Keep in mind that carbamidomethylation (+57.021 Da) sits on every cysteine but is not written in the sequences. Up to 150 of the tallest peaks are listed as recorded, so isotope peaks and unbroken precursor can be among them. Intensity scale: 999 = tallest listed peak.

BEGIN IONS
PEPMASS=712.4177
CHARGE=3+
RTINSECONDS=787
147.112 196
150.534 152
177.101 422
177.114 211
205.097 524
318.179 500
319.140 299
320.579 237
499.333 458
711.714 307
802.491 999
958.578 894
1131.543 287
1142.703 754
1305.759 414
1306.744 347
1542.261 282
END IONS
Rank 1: GFILGSALAYALGVGFVPVRK [0.90]
Mods: none
Chemical formula: C103H163N25O24
Error: +0.5 ppm
Cleavages seen: 8 of 20
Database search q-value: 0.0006
Protein's organism: Helicobacter pylori
Neutral mass: 2134.231 Da
Assignments: 147.112 = y1 | 177.101 = a2 | 205.097 = b2 | 318.179 = b3 | 499.333 = y4 | 802.491 = y7 | 958.578 = y9 | 1142.703 = y11 | 1305.759 = y12

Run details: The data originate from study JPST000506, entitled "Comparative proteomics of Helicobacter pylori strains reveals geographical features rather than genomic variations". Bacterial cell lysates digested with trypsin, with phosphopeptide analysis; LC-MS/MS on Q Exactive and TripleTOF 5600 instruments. Recorded for this sample: organism: Helicobacter pylori. Digestion was done with trypsin.